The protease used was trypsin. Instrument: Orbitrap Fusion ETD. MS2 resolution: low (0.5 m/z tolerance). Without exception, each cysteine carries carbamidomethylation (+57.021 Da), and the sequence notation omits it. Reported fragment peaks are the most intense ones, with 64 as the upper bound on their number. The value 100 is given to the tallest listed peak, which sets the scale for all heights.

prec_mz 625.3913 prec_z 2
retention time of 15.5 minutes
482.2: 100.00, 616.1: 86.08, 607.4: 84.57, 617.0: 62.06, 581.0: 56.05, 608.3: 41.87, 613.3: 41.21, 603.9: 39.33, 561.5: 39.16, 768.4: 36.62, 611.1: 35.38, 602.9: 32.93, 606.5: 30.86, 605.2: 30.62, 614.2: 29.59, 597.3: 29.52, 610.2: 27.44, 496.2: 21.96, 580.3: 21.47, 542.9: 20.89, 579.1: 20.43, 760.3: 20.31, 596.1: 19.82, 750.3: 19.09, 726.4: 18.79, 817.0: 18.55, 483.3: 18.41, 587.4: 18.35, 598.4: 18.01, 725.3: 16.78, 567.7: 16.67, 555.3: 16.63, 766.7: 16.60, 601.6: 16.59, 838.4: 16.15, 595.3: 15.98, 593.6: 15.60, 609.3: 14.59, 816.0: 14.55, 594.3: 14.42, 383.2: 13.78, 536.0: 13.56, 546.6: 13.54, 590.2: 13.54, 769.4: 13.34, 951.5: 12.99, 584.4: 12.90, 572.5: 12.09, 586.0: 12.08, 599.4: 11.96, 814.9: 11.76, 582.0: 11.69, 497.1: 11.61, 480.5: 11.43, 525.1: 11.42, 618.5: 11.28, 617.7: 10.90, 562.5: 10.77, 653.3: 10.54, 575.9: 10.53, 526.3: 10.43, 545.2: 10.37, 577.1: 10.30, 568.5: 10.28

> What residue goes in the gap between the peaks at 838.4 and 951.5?
For a gap of 113.1, the match is leucine or isoleucine (L/I), with residue mass 113.1.

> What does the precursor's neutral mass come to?
That works out to 1248.768 Da: (m/z − 1.00728) × 2.

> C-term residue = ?
R, that is, arginine.

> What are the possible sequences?
KGLILKDHGIR
Estimated confidence: 0.99

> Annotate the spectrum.
482.2 y4, 483.3 y4+i, 561.5 y10²⁺, 597.3 y5, 616.1 prec-H2O²⁺, 653.3 b6, 725.3 y6, 768.4 b7, 769.4 b7+i, 838.4 y7, 951.5 y8